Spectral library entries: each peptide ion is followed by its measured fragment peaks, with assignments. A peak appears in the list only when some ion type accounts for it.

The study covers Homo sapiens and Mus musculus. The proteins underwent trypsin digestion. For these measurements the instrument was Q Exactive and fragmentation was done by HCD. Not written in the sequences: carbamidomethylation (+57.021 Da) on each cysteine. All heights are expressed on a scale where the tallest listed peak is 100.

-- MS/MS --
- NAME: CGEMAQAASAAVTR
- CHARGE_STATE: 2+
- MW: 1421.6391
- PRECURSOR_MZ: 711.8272
|m/z|INTENSITY|label|
|---:|---:|---:|
|101.071|5.2|imm. Q|
|102.055|8.2|imm. E|
|104.053|3.4|imm. M|
|133.043|10.2|a1|
|143.118|3.1|AV-CO internal|
|158.093|3.1|y1-NH3|
|171.113|3.4|AV internal|
|173.129|3.5|VT-CO internal|
|175.119|24.8|y1|
|187.072|6.0|GE internal|
|190.064|4.3|a2|
|200.103|4.6|AQ internal|
|201.123|3.8|VT internal|
|218.060|33.2|b2|
|242.150|3.9|AAV internal|
|276.167|9.0|y2|
|318.111|7.2|GEM internal|
|319.108|6.3|a3|
|329.091|5.3|b3-H2O|
|331.144|3.0|MAQ internal|
|347.102|100.0|b3|
|375.235|5.1|y3|
|389.148|5.2|GEMA internal|
|446.273|8.5|y4|
|460.132|3.0|b4-H2O|
|478.143|13.6|b4|
|517.310|8.3|y5|
|521.183|2.8|a5|
|549.179|8.8|b5|
|604.343|23.5|y6|
|675.380|40.0|y7|
|702.827|5.6|parent-H2O(2+)|
|703.319|5.2|parent-NH3(2+)|
|746.417|58.6|y8|
|857.451|8.6|y9-NH3|
|874.476|47.9|y9|
|928.485|3.6|y10-NH3|
|945.513|48.7|y10|
|1076.550|27.6|y11|
P(correct): 99%

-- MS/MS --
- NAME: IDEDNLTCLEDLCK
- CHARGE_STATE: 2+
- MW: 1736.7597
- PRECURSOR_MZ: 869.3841
|m/z|INTENSITY|label|
|---:|---:|---:|
|102.055|8.8|imm. E|
|129.102|26.7|y1-H2O|
|130.086|16.5|y1-NH3|
|133.043|11.9|imm. C(cam)|
|147.113|33.0|y1|
|200.139|7.9|NL-CO internal|
|201.123|40.6|a2|
|215.140|7.3|LT internal|
|217.081|9.7|DE-CO internal|
|227.066|6.5|DE-H2O internal|
|228.134|13.5|NL internal|
|229.118|72.7|b2|
|230.078|11.9|DN internal|
|245.076|28.0|DE internal|
|262.086|6.2|TC internal|
|274.123|10.5|CL internal|
|289.133|5.6|y2-H2O|
|307.144|75.6|y2|
|341.108|10.6|EDN-H2O internal|
|358.162|18.8|b3|
|359.119|13.4|EDN internal|
|360.103|17.5|DED internal|
|375.167|7.0|LTC internal|
|389.148|5.5|DLC internal|
|403.164|5.5|CLE internal|
|420.229|34.4|y3|
|472.204|6.5|EDNL internal|
|473.188|16.2|b4|
|535.255|41.7|y4|
|559.234|8.7|a5|
|569.219|5.3|b5-H2O|
|570.203|21.3|b5-NH3|
|587.231|30.2|b5|
|664.298|32.6|y5|
|683.289|6.1|b6-NH3|
|700.310|11.0|b6|
|777.384|27.4|y6|
|783.348|5.4|b7-H2O|
|784.332|7.7|b7-NH3|
|920.391|6.4|y7-NH3|
|937.414|54.6|y7|
|1020.455|5.2|y8-H2O|
|1038.460|100.0|y8|
|1151.543|21.0|y9|
|1265.599|19.5|y10|
|1380.622|12.9|y11|
|1509.653|5.8|y12|
|1624.674|6.8|y13|
|1625.687|7.5|y13+i|
P(correct): 99%

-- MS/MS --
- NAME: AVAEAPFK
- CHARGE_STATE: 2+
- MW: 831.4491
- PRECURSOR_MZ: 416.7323
|m/z|INTENSITY|label|
|---:|---:|---:|
|102.055|5.1|imm. E|
|120.081|69.0|imm. F|
|129.102|37.8|y1-H2O|
|130.086|17.4|y1-NH3|
|147.113|43.1|y1|
|214.156|4.4|a3|
|242.150|24.3|b3|
|276.170|5.2|y2-H2O|
|294.183|17.0|y2|
|298.141|6.9|EAP internal|
|373.226|7.8|y3-H2O|
|391.234|100.0|y3|
|462.272|31.1|y4|
|573.305|16.0|y5-H2O|
|591.313|37.3|y5|
P(correct): 95%

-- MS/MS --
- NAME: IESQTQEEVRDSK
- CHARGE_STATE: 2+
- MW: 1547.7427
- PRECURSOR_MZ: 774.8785
|m/z|INTENSITY|label|
|---:|---:|---:|
|101.071|6.0|imm. Q|
|102.055|4.0|imm. E|
|129.102|17.9|y1-H2O|
|130.086|7.6|y1-NH3|
|147.113|18.9|y1|
|199.072|5.6|ES-H2O internal|
|215.139|65.7|a2|
|216.098|26.8|SQ internal|
|216.133|8.0|y2-H2O|
|217.082|3.9|ES internal|
|230.114|6.4|QT internal|
|234.145|71.7|y2|
|243.134|84.3|b2|
|299.135|5.1|SQT-H2O internal|
|312.155|6.8|b3-H2O|
|317.146|9.4|SQT internal|
|327.130|7.2|ESQ-H2O internal|
|330.166|14.5|b3|
|345.141|4.8|ESQ internal|
|349.174|10.1|y3|
|359.158|5.3|TQE internal|
|440.217|5.8|b4-H2O|
|458.225|7.2|b4|
|505.273|28.9|y4|
|514.261|5.4|EEVR internal|
|541.262|5.4|b5-H2O|
|546.266|10.5|y9(2+)|
|559.273|6.6|b5|
|601.291|8.8|y10-H2O(2+)|
|601.789|12.8|y10-NH3(2+)|
|604.341|23.4|y5|
|610.301|11.5|y10(2+)|
|644.811|16.7|y11-H2O(2+)|
|653.815|100.0|y11(2+)|
|709.332|15.9|y12-H2O(2+)|
|718.337|41.5|y12(2+)|
|733.384|26.6|y6|
|765.875|32.9|parent-H2O(2+)|
|844.416|5.9|y7-H2O|
|862.427|33.7|y7|
|972.483|5.2|y8-H2O|
|973.460|9.6|y8-NH3|
|990.486|35.9|y8|
|1091.533|60.9|y9|
|1200.585|3.9|b10|
|1201.588|4.0|y10-H2O|
|1202.557|9.4|y10-NH3|
|1219.590|11.4|y10|
|1288.621|5.6|y11-H2O|
|1289.603|8.1|y11-NH3|
|1306.624|46.9|y11|
|1315.613|27.3|b11|
|1402.636|6.4|b12|
|1435.666|7.1|y12|
P(correct): 99%

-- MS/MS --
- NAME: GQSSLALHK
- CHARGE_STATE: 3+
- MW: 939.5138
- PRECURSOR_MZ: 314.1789
|m/z|INTENSITY|label|
|---:|---:|---:|
|110.071|98.0|imm. H|
|129.102|77.3|y1-H2O|
|130.086|40.0|y1-NH3|
|147.113|63.7|y1|
|158.093|14.9|a2|
|169.061|54.6|b2-NH3|
|186.087|36.1|b2|
|199.132|7.4|y3(2+)|
|266.162|50.6|y2-H2O|
|284.172|100.0|y2|
|291.192|15.0|y5(2+)|
|322.188|45.9|ALH internal|
|334.708|15.6|y6(2+)|
|378.224|7.4|y7(2+)|
|397.257|39.1|y3|
|433.743|8.8|y8-NH3(2+)|
|435.272|10.6|LALH internal|
|450.282|8.0|y4-H2O|
|468.293|99.0|y4|
|581.379|29.8|y5|
|668.406|13.2|y6|
P(correct): 99%

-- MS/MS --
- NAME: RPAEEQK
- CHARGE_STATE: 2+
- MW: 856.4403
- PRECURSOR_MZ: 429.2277
|m/z|INTENSITY|label|
|---:|---:|---:|
|101.071|9.9|imm. Q|
|101.107|4.0|imm. K|
|102.055|6.3|imm. E|
|112.087|4.1|imm. R-NH3|
|129.102|100.0|y1-H2O|
|129.114|2.9|a1|
|130.086|40.3|y1-NH3|
|147.113|79.9|y1|
|254.160|9.0|b2|
|257.161|14.7|y2-H2O|
|258.144|25.2|y2-NH3|
|275.172|8.4|y2|
|283.142|3.0|b5-H2O(2+)|
|292.146|3.6|b5(2+)|
|307.186|2.9|b3-H2O|
|325.198|9.5|b3|
|386.205|7.9|y3-H2O|
|420.222|4.7|parent-H2O(2+)|
|420.715|19.4|parent-NH3(2+)|
|426.247|5.4|a4|
|437.218|2.4|b4-NH3|
|454.241|30.1|b4|
|555.290|23.1|a5|
|565.273|2.3|b5-H2O|
|583.284|56.5|b5|
|683.351|9.5|a6|
|694.322|3.8|b6-NH3|
|701.346|5.2|y6|
|711.343|20.2|b6|
P(correct): 99%